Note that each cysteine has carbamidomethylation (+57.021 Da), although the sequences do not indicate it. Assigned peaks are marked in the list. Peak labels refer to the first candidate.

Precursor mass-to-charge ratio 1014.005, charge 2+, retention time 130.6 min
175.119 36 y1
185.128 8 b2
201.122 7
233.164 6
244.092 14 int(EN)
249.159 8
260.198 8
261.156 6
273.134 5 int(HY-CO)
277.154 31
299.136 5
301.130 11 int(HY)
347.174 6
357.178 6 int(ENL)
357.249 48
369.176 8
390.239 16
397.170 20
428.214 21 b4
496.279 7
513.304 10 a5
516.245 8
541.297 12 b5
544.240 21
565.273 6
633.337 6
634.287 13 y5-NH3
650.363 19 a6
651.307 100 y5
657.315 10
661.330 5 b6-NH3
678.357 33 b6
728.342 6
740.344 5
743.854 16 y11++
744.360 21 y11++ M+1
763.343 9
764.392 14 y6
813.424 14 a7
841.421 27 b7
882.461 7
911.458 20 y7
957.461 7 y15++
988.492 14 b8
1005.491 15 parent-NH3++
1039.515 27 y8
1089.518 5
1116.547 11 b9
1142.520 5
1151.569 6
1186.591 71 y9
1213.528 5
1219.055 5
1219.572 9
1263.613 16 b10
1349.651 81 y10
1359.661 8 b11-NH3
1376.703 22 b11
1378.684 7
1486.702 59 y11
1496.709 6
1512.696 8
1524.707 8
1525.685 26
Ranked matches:
- LAENLHYFQFIPYTDR (confident, 99%)
Calculated mass: 2025.9949 Da
Matched intensity: 68%
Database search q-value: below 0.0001
Protein: NADH-quinone oxidoreductase subunit C/D 2 (nuoC2, O67335)
Protein positions: 242-257
Observed mass: 2025.995 Da

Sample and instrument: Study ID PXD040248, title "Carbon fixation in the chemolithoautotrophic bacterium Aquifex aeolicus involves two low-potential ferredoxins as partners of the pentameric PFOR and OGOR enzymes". The sample material stems from Aquifex aeolicus. Recorded for this sample: strain: VF5; material: cells; medium: SME mineral medium with thiosulfate under H2/CO2; time: late exponential phase; extract: total protein extract (5% SDS), S-Trap digestion. Peptides were generated by digestion with trypsin. Instrument: Q Exactive; fragmentation: HCD.